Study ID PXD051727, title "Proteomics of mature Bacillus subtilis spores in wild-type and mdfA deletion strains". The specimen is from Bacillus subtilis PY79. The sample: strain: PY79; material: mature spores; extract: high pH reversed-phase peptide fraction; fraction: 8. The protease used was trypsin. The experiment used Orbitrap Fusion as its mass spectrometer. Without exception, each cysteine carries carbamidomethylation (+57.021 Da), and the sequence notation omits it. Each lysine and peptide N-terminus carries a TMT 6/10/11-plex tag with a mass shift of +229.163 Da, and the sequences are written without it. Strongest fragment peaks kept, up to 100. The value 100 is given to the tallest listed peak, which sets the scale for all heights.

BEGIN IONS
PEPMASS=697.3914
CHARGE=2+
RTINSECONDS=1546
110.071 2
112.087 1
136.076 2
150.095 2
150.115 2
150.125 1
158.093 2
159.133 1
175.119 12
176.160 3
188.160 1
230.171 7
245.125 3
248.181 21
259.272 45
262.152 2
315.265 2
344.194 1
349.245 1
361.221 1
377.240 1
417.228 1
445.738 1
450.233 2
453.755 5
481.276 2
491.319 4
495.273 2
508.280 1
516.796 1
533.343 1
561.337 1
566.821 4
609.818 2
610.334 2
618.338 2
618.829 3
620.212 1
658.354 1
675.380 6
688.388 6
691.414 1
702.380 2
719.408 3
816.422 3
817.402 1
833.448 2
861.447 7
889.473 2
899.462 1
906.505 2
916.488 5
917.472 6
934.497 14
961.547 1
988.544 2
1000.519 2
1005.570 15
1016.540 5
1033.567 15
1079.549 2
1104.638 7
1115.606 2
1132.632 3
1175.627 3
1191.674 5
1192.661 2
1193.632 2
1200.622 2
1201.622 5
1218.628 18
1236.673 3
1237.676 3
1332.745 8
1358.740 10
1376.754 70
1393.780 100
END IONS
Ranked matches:
1. FRGENTVVSR	0.99
PTMs: only the fixed ones | Chemical formula: C57[13C]4H101N18[15N]O18 | Theoretical neutral mass: 1392.7677 Da | Bond coverage: 8 of 9 | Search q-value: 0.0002 | Source protein: DNA-directed RNA polymerase subunit beta (rpoB, P37870) | Position in protein: 596-605 | Species: Bacillus subtilis | Order not fixed by the main ion series: G3-E4
Interpreted peaks: 175.119 is y1, 262.152 is y2, 361.221 is y3, 561.337 is y5, 675.380 is y6, 861.447 is y8, 377.240 is b1, 533.343 is b2, 719.408 is b4, 833.448 is b5, 417.228 is b5²⁺, 934.497 is b6, 1033.567 is b7, 1132.632 is b8, 566.821 is b8²⁺, 610.334 is b9²⁺, 158.093 is y1-NH3, 245.125 is y2-NH3, 344.194 is y3-NH3, 658.354 is y6-NH3, 1000.519 is y9-NH3, 702.380 is b4-NH3, 816.422 is b5-NH3, 916.488 is b6-H2O, 917.472 is b6-NH3, 1016.540 is b7-NH3, 508.280 is b7-H2O²⁺, 1115.606 is b8-NH3, 349.245 is a1, 691.414 is a4, 906.505 is a6, 1005.570 is a7, 1104.638 is a8, 688.388 is p-H2O²⁺, 1393.780 is p, 112.087 is R-NH3 immonium, 230.171 is intact tag